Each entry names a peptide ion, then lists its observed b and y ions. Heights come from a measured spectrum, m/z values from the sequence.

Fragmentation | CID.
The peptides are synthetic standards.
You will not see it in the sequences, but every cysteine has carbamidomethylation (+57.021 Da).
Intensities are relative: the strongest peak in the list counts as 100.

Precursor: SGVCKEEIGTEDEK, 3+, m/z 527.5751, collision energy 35
244.1292 10 b3
266.6310 3 b5++
276.1554 26 y2
311.1400 4 y5++
331.1523 18 b6++
339.6507 8 y6++
391.1823 5 y3
395.6736 18 b7++
396.1927 24 y7++
404.1598 14 b4
452.2157 51 b8++
460.7140 5 y8++
480.7264 13 b9++
520.2249 15 y4
532.2548 3 b5
589.2828 8 y10++
595.7715 3 b11++
621.2726 24 y5
653.2850 24 b12++
661.2974 29 b6
669.2981 38 y11++
678.2941 100 y6
717.8063 9 b13++
718.8323 19 y12++
747.3430 5 y13++
790.3400 50 b7
791.3781 29 y7
903.4241 14 b8
960.4455 3 b9

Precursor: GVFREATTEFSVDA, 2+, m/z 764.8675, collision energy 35
304.1656 6 b3
391.1823 11 y4
460.2667 4 b4
496.2458 4 b9++
538.2507 21 y5
569.7800 11 b10++
589.3093 7 b5
613.2884 13 y11++
660.3464 26 b6
662.8303 54 b12++
667.2933 17 y6
686.8226 5 y12++
720.3437 100 b13++
736.3568 2 y13++
862.4418 33 b8
869.3887 11 y8
940.4258 1 y9
991.4843 54 b9
1069.4684 2 y10
1138.5527 56 b10
1225.5848 17 b11
1324.6532 11 b12

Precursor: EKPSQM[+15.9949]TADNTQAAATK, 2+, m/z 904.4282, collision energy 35
319.1976 3 y3
390.2347 3 y4
461.2718 3 y5
570.2882 3 b5
589.3304 1 y6
690.3781 3 y7
717.3236 1 b6
727.3330 3 y14++
745.3330 4 b14++
775.8594 100 y15++
804.4210 14 y8
818.3713 1 b7
831.3754 3 b16++
839.9069 11 y16++
919.4479 7 y9
990.4850 4 y10
1004.4354 8 b9
1091.5327 7 y11
1238.5681 6 y12
1418.6216 1 b13
1453.6587 1 y14
1489.6587 3 b14
1550.7115 3 y15
1560.6959 3 b15

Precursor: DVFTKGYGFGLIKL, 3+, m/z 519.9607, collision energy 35
187.1441 7 y3++
215.1026 7 b2
373.2809 2 y3
463.2187 1 b4
508.2478 4 b9++
543.3865 4 y5
593.3006 1 b11++
598.8555 4 y11++
649.8426 2 b12++
672.3897 100 y12++
713.8901 16 b13++
1298.6780 1 b12

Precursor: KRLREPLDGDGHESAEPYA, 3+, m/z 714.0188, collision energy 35
253.1183 2 y2
350.1711 12 y3
504.8011 11 b8++
554.3885 2 b4
590.8253 5 b10++
624.2442 2 y12++
687.8655 3 b12++
752.3868 3 b13++
795.9028 1 b14++
831.4213 7 b15++
895.9426 100 b16++
960.4058 1 y9
1008.5949 1 b8
1132.4541 2 y11

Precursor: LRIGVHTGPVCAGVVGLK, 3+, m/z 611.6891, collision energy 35
260.1969 3 y2
270.1924 6 b2
317.2183 21 y3
338.7163 36 b6++
383.2765 3 b3
389.2401 42 b7++
402.2258 3 y8++
416.2867 18 y4
417.7509 45 b8++
440.2980 6 b4
466.2773 18 b9++
500.2864 70 y10++
515.3552 36 y5
528.7972 27 y11++
539.3664 36 b5
572.3766 33 y6
579.3210 67 y12++
595.8268 24 b11++
631.3453 18 b12++
643.4138 39 y7
647.8505 21 y13++
659.8561 24 b13++
676.4253 85 b6
709.3903 45 b14++
725.8954 3 y15++
758.9245 30 b15++
777.4730 12 b7
782.4374 18 y16++
787.4352 67 b16++
803.4444 100 y8
834.4944 48 b8
843.9772 36 b17++
902.5128 18 y9
999.5656 58 y10
1056.5870 39 y11
1157.6348 18 y12

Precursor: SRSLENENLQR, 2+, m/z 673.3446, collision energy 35
244.1404 14 b2
287.1532 2 b5++
303.1775 12 y2
330.1772 2 y5++
331.1725 7 b3
408.6960 2 b7++
416.2616 17 y3
444.2565 10 b4
465.7174 2 b8++
508.2620 2 y8++
522.2595 9 b9++
530.3045 76 y4
551.7780 1 y9++
573.2991 70 b5
629.8286 9 y10++
659.3471 18 y5
687.3420 16 b6
773.3900 100 y6
816.3846 67 b7
902.4326 38 y7
930.4276 34 b8
1015.5167 34 y8
1043.5116 37 b9
1102.5487 74 y9
1171.5702 64 b10

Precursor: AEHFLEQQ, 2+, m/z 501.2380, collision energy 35
147.0764 16 y1
201.0870 2 b2
243.1108 1 b4++
275.1350 19 y2
338.1459 9 b3
364.1741 2 b6++
401.1981 1 y6++
404.1776 12 y3
428.2034 20 b7++
465.7194 4 y7++
485.2143 13 b4
517.2617 4 y4
598.2984 49 b5
664.3301 7 y5
727.3409 72 b6
801.3890 2 y6
855.3995 100 b7

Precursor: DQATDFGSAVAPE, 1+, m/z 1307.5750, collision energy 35
630.3093 1 y7
678.2729 1 b6
777.3777 1 y8
822.3264 3 b8
893.3635 10 b9
992.4319 41 b10
993.4524 3 y10
1063.4691 100 b11
1064.4895 6 y11